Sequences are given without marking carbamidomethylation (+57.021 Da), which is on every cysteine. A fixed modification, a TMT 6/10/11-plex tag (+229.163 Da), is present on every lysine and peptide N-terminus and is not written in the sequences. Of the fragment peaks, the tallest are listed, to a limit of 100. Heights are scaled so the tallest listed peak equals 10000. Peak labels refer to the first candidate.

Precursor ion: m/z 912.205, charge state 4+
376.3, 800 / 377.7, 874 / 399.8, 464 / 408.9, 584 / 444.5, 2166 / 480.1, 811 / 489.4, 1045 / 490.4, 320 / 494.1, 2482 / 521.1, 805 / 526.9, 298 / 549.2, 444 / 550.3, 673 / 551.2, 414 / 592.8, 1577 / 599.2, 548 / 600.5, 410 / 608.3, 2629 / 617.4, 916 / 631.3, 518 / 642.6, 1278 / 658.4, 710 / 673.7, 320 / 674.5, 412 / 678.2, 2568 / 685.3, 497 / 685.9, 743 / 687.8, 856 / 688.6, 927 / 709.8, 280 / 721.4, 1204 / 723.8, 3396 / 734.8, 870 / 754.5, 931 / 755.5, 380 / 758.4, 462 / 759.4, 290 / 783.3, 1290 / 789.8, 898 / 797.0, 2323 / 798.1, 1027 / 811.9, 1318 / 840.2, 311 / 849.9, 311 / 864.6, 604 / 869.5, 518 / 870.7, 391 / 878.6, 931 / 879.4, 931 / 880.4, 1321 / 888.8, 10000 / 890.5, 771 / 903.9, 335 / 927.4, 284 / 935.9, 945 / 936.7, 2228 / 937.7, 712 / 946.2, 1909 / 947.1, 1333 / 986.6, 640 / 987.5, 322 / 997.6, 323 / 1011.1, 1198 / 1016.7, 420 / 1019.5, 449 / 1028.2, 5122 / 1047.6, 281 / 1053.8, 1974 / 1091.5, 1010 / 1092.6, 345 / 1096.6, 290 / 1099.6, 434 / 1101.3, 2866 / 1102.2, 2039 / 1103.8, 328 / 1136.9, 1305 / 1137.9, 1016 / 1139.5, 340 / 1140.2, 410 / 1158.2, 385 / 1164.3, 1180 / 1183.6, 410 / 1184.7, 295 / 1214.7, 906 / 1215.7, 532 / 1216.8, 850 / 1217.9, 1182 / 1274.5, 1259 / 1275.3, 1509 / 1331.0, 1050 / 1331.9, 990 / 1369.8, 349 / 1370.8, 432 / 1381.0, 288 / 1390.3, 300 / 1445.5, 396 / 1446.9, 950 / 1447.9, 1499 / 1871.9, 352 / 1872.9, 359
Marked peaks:
mz,ion
376.3,y1 +K
489.4,y2 +L
617.4,y3 +Q
754.5,y4 +H
377.7,y4++
1096.6,y8
1183.6,y9 +S
1369.8,y10 +W
888.8,y14++
946.2,y15++ +D
1101.3,y17++ +FY
734.8,y17+++
1136.9,y18++ +A
1216.8,y19++ +C
1274.5,y20++ +D
1331.0,y21++ +L
521.1,b2 +YQ
658.4,b3 +H
408.9,b5++ +TG
444.5,b6++ +A
986.6,b7 +V
494.1,b7++
1099.6,b8 +L
550.3,b8++
1214.7,b9 +D
608.3,b9++
687.8,b10++ +C
1445.5,b11 +A
723.8,b11++
797.0,b12++ +F
878.6,b13++ +Y
935.9,b14++ +D
1103.8,b17++ +PTH
1446.9,b24++
600.5,y3-NH3
592.8,y14+++ or y9++
490.4,y2 M+1
755.5,y4 M+1
987.5,b7 M+1
1184.7,y9 M+1
1215.7,b9 M+1
Peptide candidates:
- YQHTGAVLDCAFYDPTHAWSGGLDHQLK 99%
PTMs: only the fixed ones
Chemical formula: C159[13C]8H243N41[15N]2O47S
Theoretical neutral mass: 3644.7876 Da
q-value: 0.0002
From protein: Mitotic checkpoint protein BUB3 (BUB3, O43684)
Residues: 53-80
Taxon: Homo sapiens

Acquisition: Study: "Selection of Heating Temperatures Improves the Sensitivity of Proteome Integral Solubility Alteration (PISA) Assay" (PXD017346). The sample originates from Homo sapiens. The sample: material: cell line lysate. Protease for the digest: trypsin. For these measurements the instrument was Orbitrap Fusion and fragmentation was done by CID. Expect fragment mass errors of up to 0.5 m/z.